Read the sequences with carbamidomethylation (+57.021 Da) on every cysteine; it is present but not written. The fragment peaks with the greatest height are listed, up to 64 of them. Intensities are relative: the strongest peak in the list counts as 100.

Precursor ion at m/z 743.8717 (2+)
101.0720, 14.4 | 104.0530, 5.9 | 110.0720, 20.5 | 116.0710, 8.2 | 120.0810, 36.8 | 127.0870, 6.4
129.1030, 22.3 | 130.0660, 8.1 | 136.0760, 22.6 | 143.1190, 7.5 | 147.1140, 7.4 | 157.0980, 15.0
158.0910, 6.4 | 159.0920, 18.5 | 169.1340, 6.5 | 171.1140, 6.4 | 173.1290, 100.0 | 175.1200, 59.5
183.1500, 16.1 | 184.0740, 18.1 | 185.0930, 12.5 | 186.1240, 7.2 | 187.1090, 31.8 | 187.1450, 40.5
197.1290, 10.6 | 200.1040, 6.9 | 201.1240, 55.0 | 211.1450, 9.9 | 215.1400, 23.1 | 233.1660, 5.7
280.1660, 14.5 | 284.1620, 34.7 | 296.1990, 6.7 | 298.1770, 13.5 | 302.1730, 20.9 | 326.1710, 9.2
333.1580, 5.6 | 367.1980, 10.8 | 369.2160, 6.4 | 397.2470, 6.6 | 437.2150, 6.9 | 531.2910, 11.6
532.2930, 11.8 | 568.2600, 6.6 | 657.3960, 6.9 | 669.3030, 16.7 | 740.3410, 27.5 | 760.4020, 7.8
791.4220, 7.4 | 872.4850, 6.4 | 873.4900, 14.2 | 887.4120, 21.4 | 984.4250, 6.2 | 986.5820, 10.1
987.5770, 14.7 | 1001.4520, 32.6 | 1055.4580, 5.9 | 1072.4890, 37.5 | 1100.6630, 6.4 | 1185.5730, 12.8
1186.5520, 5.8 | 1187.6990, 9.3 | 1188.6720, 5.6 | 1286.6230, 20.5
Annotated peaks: {"y1 +R": 175.1200, "y3 +FD": 437.2150, "y4 +M": 568.2600, "y5 +T": 669.3030, "y6 +A": 740.3410, "y7 +F": 887.4120, "y8 +N": 1001.4520, "y9 +A": 1072.4890, "y10 +L": 1185.5730, "y11 +T": 1286.6230, "b2 +TV": 201.1240, "b3 +T": 302.1730, "y1-NH3": 158.0910, "y8-NH3": 984.4250, "y9-NH3": 1055.4580, "b3-H2O": 284.1620, "b4-H2O": 397.2470, "a2": 173.1290, "int(TL-CO)": 187.1450, "int(TL-H2O)": 197.1290, "int(TL)": 215.1400, "int(ANF)": 333.1580, "imm. M": 104.0530, "imm. F": 120.0810}
Match: TVTLANFATMFDR
How sure: 0.99
Modified residues: none; Elemental formula: C66H103N17O20S; Error: +0.2 ppm; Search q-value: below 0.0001; Taxon: Neurospora crassa; Stretches of unproven order: T1-V2, F11-D12

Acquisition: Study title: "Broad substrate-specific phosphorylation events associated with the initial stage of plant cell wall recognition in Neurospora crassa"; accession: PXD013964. Derived from Neurospora crassa. The sample: strain: FGSC 2489; genotype: wild type; medium: Vogel's salts, pre-grown on 2% sucrose; treatment: cellobiose; dose: 0.5%; time: 2 minute. For digestion, trypsin was used. MS instrument: Q Exactive.